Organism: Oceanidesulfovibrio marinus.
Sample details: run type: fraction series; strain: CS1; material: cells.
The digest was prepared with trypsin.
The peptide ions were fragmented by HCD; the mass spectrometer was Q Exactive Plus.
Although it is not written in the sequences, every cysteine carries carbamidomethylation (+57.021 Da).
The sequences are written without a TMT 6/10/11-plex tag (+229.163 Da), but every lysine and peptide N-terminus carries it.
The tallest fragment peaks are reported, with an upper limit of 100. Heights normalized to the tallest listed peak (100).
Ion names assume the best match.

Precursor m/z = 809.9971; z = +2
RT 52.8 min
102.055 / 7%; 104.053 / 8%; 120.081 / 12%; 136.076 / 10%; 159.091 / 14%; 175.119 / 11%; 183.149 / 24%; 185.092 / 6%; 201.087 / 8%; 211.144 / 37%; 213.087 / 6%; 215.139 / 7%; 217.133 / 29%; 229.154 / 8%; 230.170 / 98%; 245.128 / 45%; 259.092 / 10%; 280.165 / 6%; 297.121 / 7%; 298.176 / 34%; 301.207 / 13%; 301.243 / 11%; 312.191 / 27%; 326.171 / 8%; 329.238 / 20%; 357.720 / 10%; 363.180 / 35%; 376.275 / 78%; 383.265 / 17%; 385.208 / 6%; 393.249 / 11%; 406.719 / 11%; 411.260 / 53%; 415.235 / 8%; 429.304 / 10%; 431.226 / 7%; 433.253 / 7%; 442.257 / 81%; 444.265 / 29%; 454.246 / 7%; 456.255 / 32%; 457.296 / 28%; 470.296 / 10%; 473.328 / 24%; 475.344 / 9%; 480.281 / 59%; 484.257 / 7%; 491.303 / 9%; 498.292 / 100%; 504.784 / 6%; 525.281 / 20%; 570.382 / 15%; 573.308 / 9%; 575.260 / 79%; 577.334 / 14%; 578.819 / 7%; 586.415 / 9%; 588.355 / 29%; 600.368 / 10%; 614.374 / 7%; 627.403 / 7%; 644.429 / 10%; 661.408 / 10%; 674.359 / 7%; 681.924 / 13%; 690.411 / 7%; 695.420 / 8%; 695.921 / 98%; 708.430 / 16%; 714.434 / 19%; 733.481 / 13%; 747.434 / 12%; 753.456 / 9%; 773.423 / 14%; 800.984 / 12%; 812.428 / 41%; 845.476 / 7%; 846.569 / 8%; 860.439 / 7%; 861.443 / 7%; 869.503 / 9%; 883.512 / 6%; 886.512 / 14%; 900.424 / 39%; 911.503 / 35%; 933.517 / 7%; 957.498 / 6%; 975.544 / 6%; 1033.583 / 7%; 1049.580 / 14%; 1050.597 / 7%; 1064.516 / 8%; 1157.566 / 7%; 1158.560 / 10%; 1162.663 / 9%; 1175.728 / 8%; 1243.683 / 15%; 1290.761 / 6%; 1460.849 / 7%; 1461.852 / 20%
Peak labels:
  229.15 y2+
  586.42 y3+
  733.48 y4+
  846.57 y5+
  473.33 y6++
  1175.73 y8+
  588.36 y8++
  1290.76 y9+
  329.24 b1+
  444.27 b2+
  573.31 b3+
  674.36 b4+
  773.42 b5+
  886.51 b6+
  1033.58 b7+
  695.92 b8++
  211.14 y2-H2O+
  301.24 a1+
  800.98 prec-H2O++
  102.06 immonium E
  120.08 immonium F
  230.17 intact tag
Shortlist:
1) VDETVLFKPL (99%)
PTMs: only the fixed ones
Precursor mass error: +3.0 ppm
Share of listed intensity explained: 26%
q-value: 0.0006
Species: Oceanidesulfovibrio marinus
Measured neutral mass: 1617.980 Da
Peptide ends: one end was not made by the enzyme
Residues whose order the peaks leave open: P9-L10